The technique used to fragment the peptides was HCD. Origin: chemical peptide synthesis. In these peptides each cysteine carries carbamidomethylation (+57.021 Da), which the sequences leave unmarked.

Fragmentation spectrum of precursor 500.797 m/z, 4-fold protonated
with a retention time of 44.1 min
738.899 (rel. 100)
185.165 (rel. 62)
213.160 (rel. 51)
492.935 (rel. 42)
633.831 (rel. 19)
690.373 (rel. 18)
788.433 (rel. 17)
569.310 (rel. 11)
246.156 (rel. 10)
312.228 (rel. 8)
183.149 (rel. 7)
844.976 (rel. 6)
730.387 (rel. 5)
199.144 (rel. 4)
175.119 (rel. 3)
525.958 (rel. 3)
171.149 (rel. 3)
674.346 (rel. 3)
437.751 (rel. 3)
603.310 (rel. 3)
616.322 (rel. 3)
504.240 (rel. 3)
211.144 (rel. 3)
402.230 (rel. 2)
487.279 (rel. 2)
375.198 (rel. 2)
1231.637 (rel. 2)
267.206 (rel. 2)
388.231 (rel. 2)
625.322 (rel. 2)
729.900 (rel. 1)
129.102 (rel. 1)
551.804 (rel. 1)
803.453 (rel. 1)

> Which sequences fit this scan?
LVVLVPLEARVHAVEEAR (almost certain)

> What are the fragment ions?
175.12 (y1) | 246.16 (y2) | 375.20 (y3) | 504.24 (y4) | 603.31 (y5) | 674.35 (y6) | 569.31 (y10²⁺) | 633.83 (y11²⁺) | 690.37 (y12²⁺) | 738.90 (y13²⁺) | 492.94 (y13³⁺) | 788.43 (y14²⁺) | 525.96 (y14³⁺) | 844.98 (y15²⁺) | 213.16 (b2) | 312.23 (b3) | 625.32 (y11-NH3²⁺) | 729.90 (y13-H2O²⁺) | 730.39 (y13-NH3²⁺) | 185.17 (a2) | 171.15 (int(VV-CO)) | 183.15 (int(PL-CO)) | 199.14 (int(VV)) | 211.14 (int(PL))

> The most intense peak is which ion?
The ion observed at m/z 738.899 is y13²⁺. It represents the last 13 residues (PLEARVHAVEEAR), charge 2+.

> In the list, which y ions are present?
y1, y2, y3, y4, y5, y6, y10, y11, y12, y13, y14 and y15.

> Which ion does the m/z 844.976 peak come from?
The signal at m/z 844.976 is annotated y15²⁺: the last 15 residues (LVPLEARVHAVEEAR), charge 2+.

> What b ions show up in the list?
b2 and b3.